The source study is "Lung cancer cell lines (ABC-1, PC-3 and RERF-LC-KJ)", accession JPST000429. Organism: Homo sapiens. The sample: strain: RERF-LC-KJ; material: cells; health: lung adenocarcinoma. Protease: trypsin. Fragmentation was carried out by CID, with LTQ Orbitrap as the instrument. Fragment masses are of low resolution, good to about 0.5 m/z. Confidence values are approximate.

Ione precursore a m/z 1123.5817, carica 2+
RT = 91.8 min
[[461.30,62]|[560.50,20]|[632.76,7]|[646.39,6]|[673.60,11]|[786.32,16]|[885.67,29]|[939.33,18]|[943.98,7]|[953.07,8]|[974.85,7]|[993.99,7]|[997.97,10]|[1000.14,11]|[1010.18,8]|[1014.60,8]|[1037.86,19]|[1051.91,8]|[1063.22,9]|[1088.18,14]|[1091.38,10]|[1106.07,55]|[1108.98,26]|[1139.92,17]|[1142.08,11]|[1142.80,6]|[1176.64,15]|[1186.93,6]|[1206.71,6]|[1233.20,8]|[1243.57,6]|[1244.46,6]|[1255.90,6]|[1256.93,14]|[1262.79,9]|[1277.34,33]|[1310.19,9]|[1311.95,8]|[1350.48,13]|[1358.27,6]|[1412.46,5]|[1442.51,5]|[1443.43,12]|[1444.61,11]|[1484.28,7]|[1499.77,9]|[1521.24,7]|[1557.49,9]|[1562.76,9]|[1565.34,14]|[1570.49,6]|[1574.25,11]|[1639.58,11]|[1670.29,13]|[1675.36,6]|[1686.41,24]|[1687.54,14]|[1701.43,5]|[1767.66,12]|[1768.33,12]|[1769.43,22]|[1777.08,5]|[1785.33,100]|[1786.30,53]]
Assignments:
mz,ion
461.30,y5
560.50,y6 +V
673.60,y7 +L
786.32,y8 +I
885.67,y9 +V
1142.80,y11 +EQ
1255.90,y12 +I
1499.77,y14 +DE
Rank 1: QSAEMSLDEIEQVILVGGATR (confidence 90%)
PTMs: none; Elemental formula: C94H160N26O35S; Theoretical neutral mass: 2245.1260 Da; Matched intensity: 17%; Organism: Homo sapiens; Neutral mass: 2245.149 Da; Order not shown by the fragments: Q1-L7, D8-E9, E11-Q12, G17-R21